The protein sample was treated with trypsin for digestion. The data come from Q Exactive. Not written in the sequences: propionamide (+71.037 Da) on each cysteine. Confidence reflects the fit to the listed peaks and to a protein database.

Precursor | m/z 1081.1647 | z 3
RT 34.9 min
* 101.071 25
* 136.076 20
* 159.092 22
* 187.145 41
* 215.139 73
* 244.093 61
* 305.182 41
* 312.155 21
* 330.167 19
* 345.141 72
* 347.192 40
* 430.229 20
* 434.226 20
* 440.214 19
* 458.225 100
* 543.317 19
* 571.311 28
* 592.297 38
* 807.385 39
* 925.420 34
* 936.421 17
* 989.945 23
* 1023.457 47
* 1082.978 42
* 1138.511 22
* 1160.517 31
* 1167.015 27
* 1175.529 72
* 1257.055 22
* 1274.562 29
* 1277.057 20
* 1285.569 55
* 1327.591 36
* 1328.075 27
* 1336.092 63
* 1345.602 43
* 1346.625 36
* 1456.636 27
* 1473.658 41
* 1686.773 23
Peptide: ITDQLTGYGQWEYNVQANHSESQGTEGTK, probability 99%
Modifications: none; Chemical formula: C138H205N39O52; Calculated mass: 3240.4596 Da; Precursor error: +3.9 ppm; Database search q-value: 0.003; Precursor neutral mass: 3240.472 Da; Stretches of unproven order: I1-T2, G9-Q10, N14-V15, S22-Q23, G24-T25, G27-K29
Peak identities: 458.225 = b4, 215.139 = b2, 1175.529 = y21²⁺, 345.141 = int(TDQ), 1336.092 = y24²⁺, 244.093 = int(DQ), 1285.569 = y23²⁺, 1023.457 = y10, 1345.602 = y13, 1082.978 = y19²⁺, 187.145 = a2, 305.182 = y3, 1473.658 = y14, 807.385 = y8, 592.297 = y6, 1327.591 = y13-H2O, 925.420 = y17²⁺, 1160.517 = y11, 1274.562 = y12, 571.311 = b5, 1167.015 = y21-NH3²⁺, 101.071 = immonium Q, 1686.773 = y16, 989.945 = y18²⁺, 159.092 = immonium W, 1257.055 = y22²⁺, 312.155 = b3-H2O, 434.226 = y4, 1277.057 = y23-NH3²⁺, 430.229 = a4, 136.076 = immonium Y, 330.167 = b3, 440.214 = b4-H2O, 543.317 = a5, 936.421 = y9